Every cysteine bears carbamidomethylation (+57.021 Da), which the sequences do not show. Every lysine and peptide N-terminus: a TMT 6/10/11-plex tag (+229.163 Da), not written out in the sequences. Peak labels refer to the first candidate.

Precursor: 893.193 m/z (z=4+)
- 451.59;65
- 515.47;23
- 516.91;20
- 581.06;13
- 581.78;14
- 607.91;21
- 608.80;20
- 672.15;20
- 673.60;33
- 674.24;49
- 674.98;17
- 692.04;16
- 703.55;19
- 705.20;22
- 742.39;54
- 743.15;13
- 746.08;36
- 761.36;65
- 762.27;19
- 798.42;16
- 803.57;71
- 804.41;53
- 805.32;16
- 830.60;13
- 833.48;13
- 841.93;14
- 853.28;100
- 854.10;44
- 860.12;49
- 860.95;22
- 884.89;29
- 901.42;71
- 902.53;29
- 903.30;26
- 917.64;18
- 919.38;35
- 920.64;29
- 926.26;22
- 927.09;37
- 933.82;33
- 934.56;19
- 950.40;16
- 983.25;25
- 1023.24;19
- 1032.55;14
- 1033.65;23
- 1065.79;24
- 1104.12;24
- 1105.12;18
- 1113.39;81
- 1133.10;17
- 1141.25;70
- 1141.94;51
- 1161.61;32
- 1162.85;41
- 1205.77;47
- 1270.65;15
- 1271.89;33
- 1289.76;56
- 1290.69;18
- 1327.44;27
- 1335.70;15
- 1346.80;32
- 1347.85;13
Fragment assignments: 515.47 (y_7++ or a_3+), 607.91 (y_9++), 746.08 (y_11++), 803.57 (y_12++), 804.41 (y_5+ or b_5+), 853.28 (b_13++), 860.12 (y_13++), 901.42 (y_6+), 902.53 (y_6+ isotope), 917.64 (b_14-H2O++), 919.38 (b_6+), 933.82 (y_14++), 983.25 (b_15++), 1032.55 (b_7+), 1141.25 (y_18++), 1161.61 (b_8+), 1289.76 (b_9+), 1290.69 (b_9+ isotope), 1346.80 (b_10+), 1347.85 (b_10+ isotope)
Matches:
- VLTCTDLEQGPNFFLDFENAQPTES[Dehydrated]EK - 35%
- VLTCTDLEQGPNFFLDFENAQPT[Dehydrated]ESEK - 20%
- VLTCTDLEQGPNFFLDFENAQPTESE[Dehydrated]K - 15%
- VLTCTDLEQGPNFFLDFENAQPTE[Dehydrated]SEK - 15%
The fragments leave the site open.
Protein's organism: Homo sapiens

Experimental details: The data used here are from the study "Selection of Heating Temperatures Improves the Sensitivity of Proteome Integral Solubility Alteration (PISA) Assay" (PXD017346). Sample species: Homo sapiens. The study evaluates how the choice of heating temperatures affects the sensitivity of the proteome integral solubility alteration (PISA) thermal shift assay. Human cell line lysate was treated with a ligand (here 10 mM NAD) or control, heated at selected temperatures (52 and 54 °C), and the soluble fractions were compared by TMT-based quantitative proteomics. Experimental condition: material: cell line lysate. Peptides were produced with trypsin as the protease. Fragmentation: CID; instrument: Orbitrap Fusion. Fragment tolerance: 0.5 m/z.